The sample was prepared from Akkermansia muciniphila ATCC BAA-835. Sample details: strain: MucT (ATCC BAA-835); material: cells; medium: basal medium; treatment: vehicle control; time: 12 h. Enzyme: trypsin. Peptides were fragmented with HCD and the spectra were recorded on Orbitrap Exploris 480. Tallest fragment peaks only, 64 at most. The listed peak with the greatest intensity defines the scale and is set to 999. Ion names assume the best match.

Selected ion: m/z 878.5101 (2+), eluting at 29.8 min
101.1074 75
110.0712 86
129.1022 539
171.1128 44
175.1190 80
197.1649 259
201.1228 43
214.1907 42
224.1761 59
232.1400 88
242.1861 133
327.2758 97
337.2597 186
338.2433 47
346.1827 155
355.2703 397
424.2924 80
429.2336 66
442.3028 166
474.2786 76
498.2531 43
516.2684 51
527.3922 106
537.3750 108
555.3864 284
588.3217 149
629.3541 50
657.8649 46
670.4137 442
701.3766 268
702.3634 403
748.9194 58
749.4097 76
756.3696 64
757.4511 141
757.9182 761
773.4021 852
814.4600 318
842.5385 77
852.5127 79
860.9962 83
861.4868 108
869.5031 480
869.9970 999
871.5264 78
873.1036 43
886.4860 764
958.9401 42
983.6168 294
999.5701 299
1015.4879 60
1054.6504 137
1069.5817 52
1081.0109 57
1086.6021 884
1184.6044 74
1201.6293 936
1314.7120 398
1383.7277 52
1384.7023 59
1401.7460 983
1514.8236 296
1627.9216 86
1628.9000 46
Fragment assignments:
175.1190 → y1 +R
232.1400 → y2 +G
346.1827 → y3 +N
474.2786 → y4 +K
588.3217 → y5 +N
702.3634 → y6 +N
773.4021 → y7 +A
886.4860 → y8 +L
999.5701 → y9 +L
1086.6021 → y10 +S
1201.6293 → y11 +D
1314.7120 → y12 +L
657.8649 → y12(2+)
1401.7460 → y13 +S
701.3766 → y13(2+)
1514.8236 → y14 +I
757.9182 → y14(2+)
1627.9216 → y15 +L
814.4600 → y15(2+)
242.1861 → b2 +KL
355.2703 → b3 +I
442.3028 → b4 +S
555.3864 → b5 +L
670.4137 → b6 +D
757.4511 → b7 +S
983.6168 → b9 +LL
1054.6504 → b10 +A
756.3696 → y7-NH3
1069.5817 → y10-NH3
1184.6044 → y11-NH3
1383.7277 → y13-H2O
748.9194 → y14-H2O(2+)
749.4097 → y14-NH3(2+)
224.1761 → b2-H2O
337.2597 → b3-H2O
338.2433 → b3-NH3
424.2924 → b4-H2O
537.3750 → b5-H2O
852.5127 → b8-H2O
101.1074 → a1
214.1907 → a2
327.2758 → a3
527.3922 → a5
869.5031 → parent-H2O(2+)
869.9970 → parent-NH3(2+)
201.1228 → int. IS
429.2336 → int. ISLD
Interpretation: KLISLDSLLANNKNGR
Estimated probability: 99%
Modified residues: none; Formula: C75H134N24O24; Precursor mass error: +3.1 ppm; Matched intensity: 88%; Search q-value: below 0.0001